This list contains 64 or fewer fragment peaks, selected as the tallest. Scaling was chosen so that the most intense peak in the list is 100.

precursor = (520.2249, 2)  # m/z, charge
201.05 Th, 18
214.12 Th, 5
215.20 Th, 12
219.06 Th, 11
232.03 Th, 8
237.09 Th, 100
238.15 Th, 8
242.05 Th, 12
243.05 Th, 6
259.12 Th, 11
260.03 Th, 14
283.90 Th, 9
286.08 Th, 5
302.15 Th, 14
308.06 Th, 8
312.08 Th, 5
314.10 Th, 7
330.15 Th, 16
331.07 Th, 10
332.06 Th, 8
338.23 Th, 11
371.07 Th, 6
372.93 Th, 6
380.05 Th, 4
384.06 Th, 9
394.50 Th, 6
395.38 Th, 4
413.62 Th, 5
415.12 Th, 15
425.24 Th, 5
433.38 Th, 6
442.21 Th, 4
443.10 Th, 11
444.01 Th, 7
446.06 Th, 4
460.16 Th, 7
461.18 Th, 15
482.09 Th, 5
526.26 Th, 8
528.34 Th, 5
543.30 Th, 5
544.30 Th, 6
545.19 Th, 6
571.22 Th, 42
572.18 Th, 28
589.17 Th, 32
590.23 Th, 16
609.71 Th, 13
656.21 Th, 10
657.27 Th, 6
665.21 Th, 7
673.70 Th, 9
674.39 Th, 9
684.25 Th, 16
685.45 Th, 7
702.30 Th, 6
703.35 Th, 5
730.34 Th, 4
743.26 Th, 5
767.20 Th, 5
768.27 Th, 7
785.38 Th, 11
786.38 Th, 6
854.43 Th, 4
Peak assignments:
y2+: 237.09
y3+: 338.23
b2+: 260.03
b3+: 331.07
b4+: 460.16
b5+: 589.17
b6+: 702.30
y2-H2O+: 219.06
b2-H2O+: 242.05
b3-NH3+: 314.10
b4-H2O+: 442.21
b4-NH3+: 443.10
b5-H2O+: 571.22
b6-H2O+: 684.25
b7-H2O+: 785.38
a2+: 232.03
b5+ isotope: 590.23
First choice: QMAEEITSM
Est. probability: 0.99
Next best: none
Precursor mass error: -0.9 ppm
Intensity explained: 46%
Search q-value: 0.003
Protein match: F9L1.8 protein (FNRL, Q9XI55)
Organism: Arabidopsis thaliana

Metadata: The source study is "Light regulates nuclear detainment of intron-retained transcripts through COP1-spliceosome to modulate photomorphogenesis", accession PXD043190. Biological source: Arabidopsis thaliana. Conditions of this sample: genotype: DCS5 overexpression (YFP tag); treatment: immunoprecipitation bait DCS5 (YFP tag). Digest: trypsin. MS instrument: Orbitrap Fusion | fragmentation: HCD. Fragment masses are of low resolution, good to about 0.5 m/z.